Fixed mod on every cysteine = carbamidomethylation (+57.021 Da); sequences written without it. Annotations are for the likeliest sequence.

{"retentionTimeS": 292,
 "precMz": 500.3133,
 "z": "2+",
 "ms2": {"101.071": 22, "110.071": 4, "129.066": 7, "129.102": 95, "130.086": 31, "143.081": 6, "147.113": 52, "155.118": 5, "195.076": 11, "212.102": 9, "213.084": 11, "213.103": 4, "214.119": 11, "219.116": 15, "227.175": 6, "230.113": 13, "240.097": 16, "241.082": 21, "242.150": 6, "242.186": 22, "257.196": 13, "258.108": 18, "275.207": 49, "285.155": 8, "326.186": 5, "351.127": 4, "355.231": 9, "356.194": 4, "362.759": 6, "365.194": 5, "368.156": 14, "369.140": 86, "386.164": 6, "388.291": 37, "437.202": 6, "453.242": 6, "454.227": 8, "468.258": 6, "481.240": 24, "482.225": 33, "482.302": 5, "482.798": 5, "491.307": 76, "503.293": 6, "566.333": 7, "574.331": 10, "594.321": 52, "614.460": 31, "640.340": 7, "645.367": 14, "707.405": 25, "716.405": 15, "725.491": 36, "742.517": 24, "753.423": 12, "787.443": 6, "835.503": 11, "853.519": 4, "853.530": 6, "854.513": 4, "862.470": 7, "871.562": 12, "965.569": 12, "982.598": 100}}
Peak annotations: 147.113 = y1, 275.207 = y2, 388.291 = y3, 614.460 = y5, 742.517 = y6, 871.562 = y7, 258.108 = b2, 386.164 = b3, 853.519 = b7, 129.102 = y1-H2O, 130.086 = y1-NH3, 257.196 = y2-H2O, 725.491 = y6-NH3, 240.097 = b2-H2O, 241.082 = b2-NH3, 368.156 = b3-H2O, 369.140 = b3-NH3, 481.240 = b4-H2O, 482.225 = b4-NH3, 594.321 = b5-H2O, 707.405 = b6-H2O, 835.503 = b7-H2O, 101.071 = a1, 230.113 = a2, 491.307 = p-H2O++, 227.175 = internal LL, 242.150 = internal QL, 242.186 = internal LK, 355.231 = internal QLL
Hits:
#1 QEQLLLKK (confidence 0.99)
Mods: none
Elemental formula: C45H82N12O13
Explained intensity: 70%
Backbone bonds with an ion: 6 of 7
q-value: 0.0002
Neutral mass: 998.612 Da
Probable co-eluting peptide: AAAAAAAAAVSR, charge 2, m/z 500.78; its peaks: 143.081 = b2, 214.119 = b3, 285.155 = b4, 356.194 = b5, 503.293 = y5, 574.331 = y6, 640.340 = b9, 645.367 = y7, 716.405 = y8, 787.443 = y9

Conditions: Recorded for this sample: material: cells. The protease used was trypsin. Acquired on Orbitrap Fusion Lumos.